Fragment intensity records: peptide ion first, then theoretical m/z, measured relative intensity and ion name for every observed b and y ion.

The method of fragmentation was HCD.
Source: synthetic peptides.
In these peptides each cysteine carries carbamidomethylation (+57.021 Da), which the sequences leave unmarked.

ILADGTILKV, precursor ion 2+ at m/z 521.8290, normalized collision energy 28
<pre>
227.175,33% "b2+"
246.181,8% "y2+"
298.213,3% "b3+"
359.265,5% "y3+"
413.239,2% "b4+"
465.287,2% "y9++"
472.349,2% "y4+"
571.309,6% "b6+"
630.419,9% "y6+"
684.393,3% "b7+"
745.445,15% "y7+"
797.477,1% "b8+"
816.483,100% "y8+"
929.567,26% "y9+"
</pre>

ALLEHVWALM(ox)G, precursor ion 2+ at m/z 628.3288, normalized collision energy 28
<pre>
185.128,15% "b2+"
223.075,100% "y2+"
298.213,4% "b3+"
336.159,22% "y3+"
407.196,10% "y4+"
460.753,12% "b8++"
517.295,12% "b9++"
564.314,9% "b5+"
590.813,10% "b10++"
593.275,4% "y5+"
663.382,27% "b6+"
849.462,25% "b7+"
920.499,74% "b8+"
958.445,3% "y8+"
1033.583,76% "b9+"
1071.529,9% "y9+"
</pre>

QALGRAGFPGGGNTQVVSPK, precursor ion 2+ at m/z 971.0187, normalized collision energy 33
<pre>
147.113,18% "y1+"
200.103,7% "b2+"
244.166,100% "y2+"
313.187,13% "b3+"
331.198,92% "y3+"
430.266,27% "y4+"
526.310,6% "b5+"
529.334,12% "y5+"
597.347,4% "b6+"
642.826,22% "b14++"
654.368,4% "b7+"
706.855,27% "b15++"
756.389,30% "b16++"
801.437,64% "b8+"
805.924,4% "b17++"
871.471,4% "y18++"
898.489,6% "b9+"
1012.532,6% "b11+"
1069.554,3% "b12+"
1140.601,28% "y12+"
1183.597,5% "b13+"
1284.644,11% "b14+"
1412.703,11% "b15+"
1511.771,15% "b16+"
1610.840,23% "b17+"
1697.872,15% "b18+"
</pre>

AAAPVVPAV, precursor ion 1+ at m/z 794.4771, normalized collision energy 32
<pre>
143.081,4% "b2+"
189.123,4% "y2+"
214.119,11% "b3+"
286.176,100% "y3+"
311.171,25% "b4+"
385.245,21% "y4+"
410.240,85% "b5+"
509.308,56% "b6+"
581.366,10% "y6+"
606.361,3% "b7+"
652.403,1% "y7+"
</pre>